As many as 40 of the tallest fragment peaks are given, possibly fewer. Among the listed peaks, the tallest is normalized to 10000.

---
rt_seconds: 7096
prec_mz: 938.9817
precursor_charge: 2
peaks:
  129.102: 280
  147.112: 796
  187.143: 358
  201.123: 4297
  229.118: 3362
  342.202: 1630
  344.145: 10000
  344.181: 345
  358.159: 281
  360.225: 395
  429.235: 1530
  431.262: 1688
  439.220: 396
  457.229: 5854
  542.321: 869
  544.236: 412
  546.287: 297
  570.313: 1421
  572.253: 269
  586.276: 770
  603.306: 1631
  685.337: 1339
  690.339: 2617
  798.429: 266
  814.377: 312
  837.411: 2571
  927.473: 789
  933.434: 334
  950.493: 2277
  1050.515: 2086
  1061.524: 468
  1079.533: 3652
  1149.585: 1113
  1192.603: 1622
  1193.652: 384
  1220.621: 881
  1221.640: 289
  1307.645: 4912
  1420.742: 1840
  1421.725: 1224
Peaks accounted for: y1 at 147.112, y3 at 360.225, y4 at 431.262, y5 at 546.287, y6 at 603.306, y7 at 690.339, y8 at 837.411, y9 at 950.493, y10 at 1079.533, y11 at 1192.603, y12 at 1307.645, y13 at 1420.742, b2 at 229.118, b3 at 344.145, b4 at 457.229, b5 at 570.313, b6 at 685.337, b7 at 798.429, b8 at 927.473, y1-H2O at 129.102, y6-NH3 at 586.276, y10-H2O at 1061.524, b4-H2O at 439.220, a2 at 201.123, a4 at 429.235, a5 at 542.321, IDL internal at 342.202, DIE internal at 358.159
Proposed peptides:
1) DIDLIDIELFSGDANVK | confident, 99%
Mods: none; Share of listed intensity explained: 88%; From protein: 3-dehydroquinate dehydratase (aroD, P35146); Position in protein: 109-125; Protein's organism: Bacillus subtilis; Residues the ladder does not order: D1-I2, N15-V16

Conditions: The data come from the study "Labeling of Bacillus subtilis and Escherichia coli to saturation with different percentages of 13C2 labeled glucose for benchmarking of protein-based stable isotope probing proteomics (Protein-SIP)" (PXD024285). The study's record names Escherichia coli and Bacillus subtilis subsp. subtilis 6051-HGW. Sample conditions: strain: ATCC 6051; material: cells; medium: Bacillus minimal medium with glucose; treatment: glucose-2-13C labeling; dose: 0% 13C2 glucose (natural abundance). Digestion of the proteins employed trypsin. Acquired on Q Exactive Plus with HCD.